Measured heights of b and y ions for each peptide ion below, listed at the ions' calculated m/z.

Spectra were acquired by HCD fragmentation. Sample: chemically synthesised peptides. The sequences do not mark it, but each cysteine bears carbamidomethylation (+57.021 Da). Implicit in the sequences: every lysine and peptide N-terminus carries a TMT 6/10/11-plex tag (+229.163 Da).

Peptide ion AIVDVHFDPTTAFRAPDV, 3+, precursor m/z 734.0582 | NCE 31
301.207 ; intensité 2 b1
330.166 ; intensité 4 y3
401.203 ; intensité 1 y4
414.291 ; intensité 3 b2
432.761 ; intensité 57 b6(2+)
506.295 ; intensité 13 b7(2+)
513.360 ; intensité 2 b3
537.783 ; intensité 6 y10(2+)
557.304 ; intensité 2 y5
563.808 ; intensité 100 b8(2+)
612.335 ; intensité 2 b9(2+)
628.387 ; intensité 77 b4
662.859 ; intensité 2 b10(2+)
704.373 ; intensité 7 y6
713.382 ; intensité 1 b11(2+)
727.455 ; intensité 52 b5
737.360 ; intensité 11 y13(2+)
748.901 ; intensité 1 b12(2+)
775.410 ; intensité 5 y7
786.894 ; intensité 21 y14(2+)
864.514 ; intensité 4 b6
876.457 ; intensité 5 y8
977.505 ; intensité 4 y9
1074.558 ; intensité 60 y10
1126.609 ; intensité 3 b8
1189.585 ; intensité 17 y11
1336.653 ; intensité 14 y12

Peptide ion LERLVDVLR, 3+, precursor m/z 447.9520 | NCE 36
175.119 ; intensité 40 y1
288.203 ; intensité 5 y2
314.703 ; intensité 16 b3(2+)
343.254 ; intensité 10 b1
371.245 ; intensité 3 b4(2+)
387.271 ; intensité 37 y3
420.779 ; intensité 4 b5(2+)
435.780 ; intensité 9 y7(2+)
472.297 ; intensité 12 b2
478.292 ; intensité 100 b6(2+)
500.301 ; intensité 4 y8(2+)
502.298 ; intensité 29 y4
527.827 ; intensité 17 b7(2+)
584.369 ; intensité 11 b8(2+)
601.367 ; intensité 16 y5
714.451 ; intensité 11 y6
955.577 ; intensité 4 b6
1054.646 ; intensité 2 b7

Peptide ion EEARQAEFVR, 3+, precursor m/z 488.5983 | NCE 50
175.119 ; intensité 100 y1
274.187 ; intensité 12 y2
358.200 ; intensité 29 b4(2+)
359.213 ; intensité 63 b1
421.256 ; intensité 27 y3
422.230 ; intensité 14 b5(2+)
457.748 ; intensité 7 b6(2+)
488.255 ; intensité 68 b2
488.770 ; intensité 3 y8(2+)
522.270 ; intensité 10 b7(2+)
550.298 ; intensité 11 y4
559.292 ; intensité 19 b3
621.336 ; intensité 13 y5
715.394 ; intensité 7 b4
749.394 ; intensité 8 y6

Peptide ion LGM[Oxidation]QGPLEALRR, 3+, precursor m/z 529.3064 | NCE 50
175.119 ; intensité 94 y1
222.656 ; intensité 2 y3(2+)
258.174 ; intensité 13 y4(2+)
322.696 ; intensité 2 y5(2+)
331.220 ; intensité 3 y2
343.254 ; intensité 30 b1
400.276 ; intensité 100 b2
427.764 ; intensité 7 y7(2+)
444.304 ; intensité 2 y3
456.275 ; intensité 6 y8(2+)
515.341 ; intensité 8 y4
520.304 ; intensité 1 y9(2+)
547.311 ; intensité 13 b3
644.384 ; intensité 5 y5
675.370 ; intensité 2 b4
732.391 ; intensité 4 b5
757.468 ; intensité 3 y6
854.521 ; intensité 2 y7
911.542 ; intensité 2 y8